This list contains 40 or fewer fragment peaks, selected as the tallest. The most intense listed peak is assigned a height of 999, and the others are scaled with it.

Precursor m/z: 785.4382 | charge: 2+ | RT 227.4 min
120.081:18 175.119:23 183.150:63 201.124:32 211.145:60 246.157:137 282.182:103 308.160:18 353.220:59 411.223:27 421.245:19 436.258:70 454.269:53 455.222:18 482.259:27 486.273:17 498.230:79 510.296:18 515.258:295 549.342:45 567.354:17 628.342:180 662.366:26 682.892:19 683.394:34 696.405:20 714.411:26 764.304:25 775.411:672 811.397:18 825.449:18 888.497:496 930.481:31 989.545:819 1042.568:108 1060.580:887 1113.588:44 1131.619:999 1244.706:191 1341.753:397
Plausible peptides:
1. EVPLAATLFIPGDAR 0.99
PTMs: none | Formula: C72H116N18O21 | Precursor mass error: +3.6 ppm | Share of listed intensity explained: 93% | Bond coverage: 11 of 14 | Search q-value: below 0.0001
Assigned peaks: 1131.619 -> y(11), 1060.580 -> y(10), 989.545 -> y(9), 775.411 -> y(7), 888.497 -> y(8), 1341.753 -> y(13), 515.258 -> y(5), 1244.706 -> y(12), 628.342 -> y(6), 246.157 -> y(2), 1042.568 -> y(10)-H2O, 282.182 -> internal-PLA, 498.230 -> y(5)-NH3, 183.150 -> internal-PL-CO, 211.145 -> internal-PL, 353.220 -> internal-PLAA, 454.269 -> internal-PLAAT, 201.124 -> a(2), 175.119 -> y(1), 421.245 -> b(4)-H2O, 308.160 -> b(3)-H2O, 120.081 -> imm(F), 510.296 -> b(5), 567.354 -> internal-PLAATL, 486.273 -> y(9)-H2O^2

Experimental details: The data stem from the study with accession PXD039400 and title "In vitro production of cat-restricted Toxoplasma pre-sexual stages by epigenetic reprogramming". Organisms in this study: Homo sapiens and Toxoplasma gondii RH. Sample conditions: strain: RH AP2XII-1 mAID / AP2XI-2 mAID; material: infected human foreskin fibroblast cells; genotype: AP2XII-1 and AP2XI-2 conditional double knockdown (auxin-inducible degron); treatment: indole-3-acetic acid (AP2 depletion); time: 48 h; medium: DMEM with 10% fetal bovine serum. Peptides were generated by digestion with trypsin. Spectra were acquired on Q Exactive HF.